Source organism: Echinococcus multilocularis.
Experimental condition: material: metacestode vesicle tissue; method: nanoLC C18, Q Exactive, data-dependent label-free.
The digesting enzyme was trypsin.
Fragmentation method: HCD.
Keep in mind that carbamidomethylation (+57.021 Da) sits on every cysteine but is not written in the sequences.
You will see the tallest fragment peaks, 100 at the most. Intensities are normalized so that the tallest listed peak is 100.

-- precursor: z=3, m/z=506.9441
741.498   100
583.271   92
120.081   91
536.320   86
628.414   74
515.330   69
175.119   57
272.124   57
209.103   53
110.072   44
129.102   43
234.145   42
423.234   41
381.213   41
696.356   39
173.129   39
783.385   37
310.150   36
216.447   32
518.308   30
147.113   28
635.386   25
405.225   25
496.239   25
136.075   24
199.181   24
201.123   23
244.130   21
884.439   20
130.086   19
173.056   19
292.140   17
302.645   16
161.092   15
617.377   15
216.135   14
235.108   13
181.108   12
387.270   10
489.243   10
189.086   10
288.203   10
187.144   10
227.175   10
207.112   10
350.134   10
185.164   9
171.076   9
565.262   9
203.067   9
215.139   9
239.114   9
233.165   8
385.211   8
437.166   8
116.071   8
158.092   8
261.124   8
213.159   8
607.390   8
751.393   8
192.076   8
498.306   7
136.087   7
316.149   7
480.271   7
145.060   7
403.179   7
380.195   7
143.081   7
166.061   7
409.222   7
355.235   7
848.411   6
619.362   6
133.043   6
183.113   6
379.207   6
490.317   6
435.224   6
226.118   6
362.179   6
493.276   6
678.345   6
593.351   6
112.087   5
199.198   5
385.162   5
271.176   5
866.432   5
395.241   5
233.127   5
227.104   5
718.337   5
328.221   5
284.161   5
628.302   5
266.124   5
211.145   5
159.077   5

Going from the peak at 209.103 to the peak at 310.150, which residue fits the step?
The observed gap, 101.047, agrees with the residue mass of threonine (T), 101.048.

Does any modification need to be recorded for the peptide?
No, nothing to report.

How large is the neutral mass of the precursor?
Multiplying (m/z − 1.00728) by 3 gives a neutral mass of 1517.810 Da.

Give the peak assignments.
583.27 y(5); 120.08 imm(F); 536.32 b(5); 209.10 b(2); 110.07 imm(H); 129.10 y(1)-H2O; 234.15 y(2); 423.23 b(4); 381.21 y(3); 696.36 y(6); 173.13 internal-VT-CO; 783.39 y(7); 310.15 b(3); 518.31 b(5)-H2O; 147.11 y(1); 635.39 b(6); 405.23 b(4)-H2O; 496.24 y(4); 199.18 internal-LL-CO; 201.12 internal-VT; 884.44 y(8); 130.09 y(1)-NH3; 292.14 y(5)²⁺; 161.09 internal-TS-CO; 617.38 b(6)-H2O; 216.14 y(2)-H2O; 235.11 internal-FS; 181.11 a(2); 189.09 internal-TS; 187.14 internal-TL-CO; 227.18 internal-LL; 207.11 internal-FS-CO; 350.13 internal-SDF; 185.16 internal-LV-CO; 171.08 internal-TS-H2O; 565.26 y(5)-H2O; 203.07 internal-SD; 215.14 internal-TL; 239.11 internal-HT; 437.17 internal-SDFS; 213.16 internal-LV; 607.39 a(6); 316.15 internal-LSD; 403.18 internal-SLSD; 183.11 internal-VT-H2O; 678.35 y(6)-H2O; 866.43 y(8)-H2O; 395.24 a(4); 328.22 internal-TLL

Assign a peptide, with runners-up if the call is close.
- AHTLLVTSLSDFSK 99%
Likely co-fragmented peptide: DGVLIQVIR, charge 2, m/z 506.81; its peaks: 173.06 b(2); 175.12 y(1); 272.12 b(3); 288.20 y(2); 387.27 y(3); 515.33 y(4); 628.41 y(5); 741.50 y(6)